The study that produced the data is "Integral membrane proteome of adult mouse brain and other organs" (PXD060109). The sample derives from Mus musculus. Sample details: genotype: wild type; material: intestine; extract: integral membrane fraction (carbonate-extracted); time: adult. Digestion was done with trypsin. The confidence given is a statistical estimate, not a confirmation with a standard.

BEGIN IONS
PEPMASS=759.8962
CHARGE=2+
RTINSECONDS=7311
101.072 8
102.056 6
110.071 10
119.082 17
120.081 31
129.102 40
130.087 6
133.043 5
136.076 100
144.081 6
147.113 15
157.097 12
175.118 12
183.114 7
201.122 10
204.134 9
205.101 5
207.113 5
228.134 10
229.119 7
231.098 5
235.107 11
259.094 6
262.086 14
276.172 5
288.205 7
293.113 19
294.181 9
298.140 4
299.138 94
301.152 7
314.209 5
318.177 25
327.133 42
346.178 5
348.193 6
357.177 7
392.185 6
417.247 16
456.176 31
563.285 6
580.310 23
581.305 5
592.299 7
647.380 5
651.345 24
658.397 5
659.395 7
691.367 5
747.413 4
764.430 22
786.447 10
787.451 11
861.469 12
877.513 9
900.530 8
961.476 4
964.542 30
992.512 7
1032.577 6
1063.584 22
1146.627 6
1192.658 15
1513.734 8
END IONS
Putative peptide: YYEVSLLAYVNGK
Estimated confidence: high
Formula: C72H107N15O21; Calculated monoisotopic mass: 1517.7766 Da; Mass error: +0.8 ppm; Bonds covered: 11 of 12; Neutral mass: 1517.778 Da
Labelled peaks:
147.113,y1
204.134,y2
318.177,y3
417.247,y4
580.310,y5
651.345,y6
764.430,y7
877.513,y8
964.542,y9
1192.658,y11
327.133,b2
456.176,b3
129.102,y1-H2O
130.087,y1-NH3
301.152,y3-NH3
563.285,y5-NH3
299.138,a2
183.114,SL-H2O internal
201.122,SL internal
207.113,AY-CO internal
229.119,EV internal
235.107,AY internal
293.113,YE internal
314.209,SLL internal
348.193,LAY internal
102.056,E immonium
136.076,Y immonium